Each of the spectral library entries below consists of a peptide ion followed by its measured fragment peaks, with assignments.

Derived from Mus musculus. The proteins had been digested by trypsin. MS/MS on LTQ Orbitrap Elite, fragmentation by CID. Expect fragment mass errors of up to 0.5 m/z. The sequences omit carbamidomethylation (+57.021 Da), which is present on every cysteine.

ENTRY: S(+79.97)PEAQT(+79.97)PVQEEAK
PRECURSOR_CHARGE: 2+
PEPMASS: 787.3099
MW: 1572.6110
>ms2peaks
476.32   5 [y4]
495.26   4 [b5-H3PO4]
590.77   4 [y10++]
593.17   4 [b5]
600.37   5
604.39   4 [y5]
620.03   4
654.42   4
655.54   7
658.55   9
671.42   4
672.53   7
676.25   5 [b6-H3PO4]
685.66   3
689.55   5
690.42   3
693.10   5
721.48   7
729.60   22
730.28   14
730.92   7
734.45   3
738.50   100 [prec-H3PO4++]
739.41   47
749.17   4
755.57   5
758.06   3
769.09   6
770.14   15
770.94   7
778.34   25 [prec-H2O++]
800.39   8 [y7]
801.44   4 [y7 isotope]
926.44   4
958.38   4
981.37   9 [y8]
982.35   4 [y8 isotope]
1059.60   4
1180.52   6 [y10]
1181.54   4 [y10 isotope]
Confidence in the match: secure